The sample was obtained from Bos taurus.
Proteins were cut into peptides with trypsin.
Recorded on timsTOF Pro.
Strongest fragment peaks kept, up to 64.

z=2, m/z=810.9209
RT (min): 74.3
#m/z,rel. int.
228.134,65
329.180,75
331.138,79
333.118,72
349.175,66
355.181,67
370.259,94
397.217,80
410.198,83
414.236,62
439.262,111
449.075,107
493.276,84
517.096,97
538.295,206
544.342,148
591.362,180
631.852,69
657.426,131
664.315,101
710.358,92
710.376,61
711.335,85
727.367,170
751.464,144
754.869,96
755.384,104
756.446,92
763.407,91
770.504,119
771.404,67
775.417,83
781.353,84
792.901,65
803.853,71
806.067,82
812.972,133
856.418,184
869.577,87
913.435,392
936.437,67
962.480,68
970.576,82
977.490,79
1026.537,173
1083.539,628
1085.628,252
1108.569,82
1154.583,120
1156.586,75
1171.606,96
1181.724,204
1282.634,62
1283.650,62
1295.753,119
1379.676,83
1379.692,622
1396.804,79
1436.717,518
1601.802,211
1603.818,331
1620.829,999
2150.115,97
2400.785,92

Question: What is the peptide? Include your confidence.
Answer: LAGPQAGLGEYLFER (99%)

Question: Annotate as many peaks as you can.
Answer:
internal GLG 228.134
b6 538.295
y5-NH3 710.358
y5 727.367
y6 856.418
y7 913.435
y8 1026.537
y9 1083.539
y10 1154.583
y11 1282.634
y12 1379.692
y13 1436.717
p 1620.829

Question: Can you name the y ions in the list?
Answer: y5, y6, y7, y8, y9, y10, y11, y12 and y13.

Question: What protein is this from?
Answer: Ferritin light chain (FTL, O46415), residues 155 to 169; number of other genes with the same peptide: 4.

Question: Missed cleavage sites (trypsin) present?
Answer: No missed sites.

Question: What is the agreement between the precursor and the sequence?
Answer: theoretical_mz=810.9227; error=-2.2 ppm.